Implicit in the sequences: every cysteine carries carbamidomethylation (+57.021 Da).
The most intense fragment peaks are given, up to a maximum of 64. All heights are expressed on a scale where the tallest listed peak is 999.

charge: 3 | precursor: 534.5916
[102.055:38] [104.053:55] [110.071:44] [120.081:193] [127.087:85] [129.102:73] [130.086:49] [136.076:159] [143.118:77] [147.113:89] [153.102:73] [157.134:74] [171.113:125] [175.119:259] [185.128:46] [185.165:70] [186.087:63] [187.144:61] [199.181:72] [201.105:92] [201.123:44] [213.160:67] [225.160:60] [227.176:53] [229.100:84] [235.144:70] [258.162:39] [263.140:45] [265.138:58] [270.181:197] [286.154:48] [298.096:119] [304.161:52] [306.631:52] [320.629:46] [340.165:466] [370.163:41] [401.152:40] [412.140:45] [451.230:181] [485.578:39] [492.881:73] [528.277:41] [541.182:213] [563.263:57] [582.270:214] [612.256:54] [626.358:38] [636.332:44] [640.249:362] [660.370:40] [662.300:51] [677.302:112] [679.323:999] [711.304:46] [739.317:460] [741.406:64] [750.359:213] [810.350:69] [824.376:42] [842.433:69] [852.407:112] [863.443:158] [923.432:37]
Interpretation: CHNEVVLAPMFER - high
Modifications: only the fixed ones | Formula: C69H108N20O20S2 | Precursor error: +2.5 ppm | Protein's organism: Homo sapiens | Order taken from the database: C1-H2
Interpreted peaks: 102.055 is E immonium, 104.053 is M immonium, 110.071 is H immonium, 120.081 is F immonium, 157.134 is LA-28 internal, 175.119 is y1, 185.128 is LA internal, 185.165 is VL-28 internal, 201.105 is PM-28 internal, 213.160 is VL internal, 229.100 is PM internal, 286.154 is y2-18, 298.096 is b2, 304.161 is y2, 320.629 is b5^2, 340.165 is y5^2, 370.163 is b6^2, 412.140 is b3, 451.230 is y3, 541.182 is b4, 582.270 is y4, 612.256 is a5, 640.249 is b5, 662.300 is y5-17, 679.323 is y5, 739.317 is b6, 750.359 is y6, 852.407 is b7, 863.443 is y7, 923.432 is b8

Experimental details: organism=Homo sapiens. The sample: material: colorectal tissue, microdissected cells (FFPE); clinical group: adenoma. The proteins underwent trypsin digestion. For these spectra the fragmentation method was HCD.